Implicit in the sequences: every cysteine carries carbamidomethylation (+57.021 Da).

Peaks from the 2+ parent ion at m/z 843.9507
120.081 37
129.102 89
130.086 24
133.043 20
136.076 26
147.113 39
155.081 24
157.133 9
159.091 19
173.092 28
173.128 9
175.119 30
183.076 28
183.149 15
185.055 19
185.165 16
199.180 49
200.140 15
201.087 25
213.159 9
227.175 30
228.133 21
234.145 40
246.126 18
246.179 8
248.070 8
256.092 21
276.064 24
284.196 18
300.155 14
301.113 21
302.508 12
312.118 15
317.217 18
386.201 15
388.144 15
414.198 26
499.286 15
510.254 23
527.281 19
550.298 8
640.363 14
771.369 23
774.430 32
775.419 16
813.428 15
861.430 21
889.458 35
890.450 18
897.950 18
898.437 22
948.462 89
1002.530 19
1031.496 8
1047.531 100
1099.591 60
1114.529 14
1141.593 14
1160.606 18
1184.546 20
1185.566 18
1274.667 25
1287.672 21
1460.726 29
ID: ILGENIVSNDDSLAVK 99%
Formula: C72H123N19O27
Theoretical neutral mass: 1685.8836 Da
Bond coverage: 10 of 15
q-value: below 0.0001
Neutral mass: 1685.887 Da
Assignments: {"129.102": "y1-18", "130.086": "y1-17", "147.113": "y1", "199.180": "a2", "227.175": "b2", "246.179": "y2", "284.196": "b3", "300.155": "int LGE", "301.113": "int GEN", "317.217": "y3", "414.198": "int LGEN", "499.286": "a5", "510.254": "b5-17", "527.281": "b5", "640.363": "b6", "861.430": "y8", "948.462": "y9", "1047.531": "y10", "1160.606": "y11", "1274.667": "y12", "1460.726": "y14"}

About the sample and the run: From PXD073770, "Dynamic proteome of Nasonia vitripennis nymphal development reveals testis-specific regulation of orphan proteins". Taxon: Nasonia vitripennis. Cleavage enzyme: trypsin. Measured on Q Exactive HF.